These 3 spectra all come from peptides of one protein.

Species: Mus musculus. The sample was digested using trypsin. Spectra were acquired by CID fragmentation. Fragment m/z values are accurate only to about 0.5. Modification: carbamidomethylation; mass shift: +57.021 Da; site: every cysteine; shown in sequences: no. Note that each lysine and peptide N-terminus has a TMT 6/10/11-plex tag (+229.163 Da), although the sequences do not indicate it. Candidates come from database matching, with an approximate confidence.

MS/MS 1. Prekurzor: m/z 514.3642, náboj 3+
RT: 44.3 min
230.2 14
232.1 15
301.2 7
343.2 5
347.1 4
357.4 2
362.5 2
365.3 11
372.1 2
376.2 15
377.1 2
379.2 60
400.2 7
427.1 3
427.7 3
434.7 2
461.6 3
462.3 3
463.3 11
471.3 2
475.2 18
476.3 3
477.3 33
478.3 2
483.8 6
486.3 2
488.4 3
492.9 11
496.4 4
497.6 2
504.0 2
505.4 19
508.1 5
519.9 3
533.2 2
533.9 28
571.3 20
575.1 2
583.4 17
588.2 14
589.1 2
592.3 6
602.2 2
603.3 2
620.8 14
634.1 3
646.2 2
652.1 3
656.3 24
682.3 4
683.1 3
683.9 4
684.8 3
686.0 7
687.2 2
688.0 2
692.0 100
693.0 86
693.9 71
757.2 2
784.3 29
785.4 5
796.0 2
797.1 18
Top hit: AVKPVLVK
Est. probability: 99%
Other possibilities: -
Annotated peaks:
376.2  y1
475.2  y2
588.2  y3
784.3  y5
620.8  y7++
301.2  b1
400.2  b2
379.2  b3++
427.7  b4++
477.3  b5++
533.9  b6++
583.4  b7++
372.1  a2
571.3  y6++ or y3-NH3
377.1  y1 isotope
476.3  y2 isotope
589.1  y3 isotope
785.4  y5 isotope

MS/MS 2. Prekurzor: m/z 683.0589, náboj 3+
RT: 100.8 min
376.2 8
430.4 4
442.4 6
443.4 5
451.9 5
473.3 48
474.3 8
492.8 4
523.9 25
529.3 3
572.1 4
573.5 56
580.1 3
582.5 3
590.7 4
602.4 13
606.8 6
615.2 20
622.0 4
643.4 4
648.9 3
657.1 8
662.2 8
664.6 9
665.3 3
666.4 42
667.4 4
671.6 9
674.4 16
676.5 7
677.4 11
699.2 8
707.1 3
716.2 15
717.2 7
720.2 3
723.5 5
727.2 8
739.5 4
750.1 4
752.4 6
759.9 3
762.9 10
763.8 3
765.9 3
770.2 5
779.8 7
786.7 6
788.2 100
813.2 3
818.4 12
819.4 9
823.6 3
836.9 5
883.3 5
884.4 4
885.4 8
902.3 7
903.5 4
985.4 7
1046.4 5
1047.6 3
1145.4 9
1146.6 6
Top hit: GLQEILYVWNEPK
Est. probability: 99%
Other possibilities: -
Annotated peaks:
376.2  y1
473.3  y2
602.4  y3
716.2  y4
902.3  y5
657.1  b4
770.2  b5
883.3  b6
1046.4  b7
523.9  b7++
1145.4  b8
573.5  b8++
666.4  b9++
788.2  b11++
677.4  prec-H2O+++
474.3  y2 isotope
717.2  y4 isotope
903.5  y5 isotope

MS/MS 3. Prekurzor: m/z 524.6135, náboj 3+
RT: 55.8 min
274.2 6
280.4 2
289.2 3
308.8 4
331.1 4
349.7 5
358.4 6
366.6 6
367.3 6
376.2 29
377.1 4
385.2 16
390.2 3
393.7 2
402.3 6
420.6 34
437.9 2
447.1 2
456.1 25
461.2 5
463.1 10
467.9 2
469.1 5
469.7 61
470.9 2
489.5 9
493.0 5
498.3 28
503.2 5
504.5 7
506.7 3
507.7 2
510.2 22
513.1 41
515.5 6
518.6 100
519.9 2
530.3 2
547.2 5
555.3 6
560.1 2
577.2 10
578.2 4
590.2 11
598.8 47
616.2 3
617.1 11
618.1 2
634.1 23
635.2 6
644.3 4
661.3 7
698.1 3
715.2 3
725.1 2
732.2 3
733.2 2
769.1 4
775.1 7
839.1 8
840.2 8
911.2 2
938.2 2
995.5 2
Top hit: TSCFNVGNSK
Est. probability: 99%
Other possibilities: -
Annotated peaks:
376.2  y1
463.1  y2
577.2  y3
634.1  y4
367.3  y5++
331.1  b1
839.1  b5
420.6  b5++
938.2  b6
469.7  b6++
498.3  b7++
555.3  b8++
598.8  b9++
616.2  y4-H2O
617.1  y4-NH3
390.2  a2
590.2  b9-H2O++ or b9-NH3++
518.6  prec-H2O+++
377.1  y1 isotope
618.1  y4-NH3 isotope
635.2  y4 isotope

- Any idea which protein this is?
  Endosome/lysosome-associated apoptosis and autophagy regulator family member 2 (Elapor2, Q3UZV7).

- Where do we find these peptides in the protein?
  AVKPVLVK (269-276), TSCFNVGNSK (451-460), GLQEILYVWNEPK (892-904).

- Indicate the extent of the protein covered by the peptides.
  The peptides cover 31 of the 1028 residues, i.e. 3%.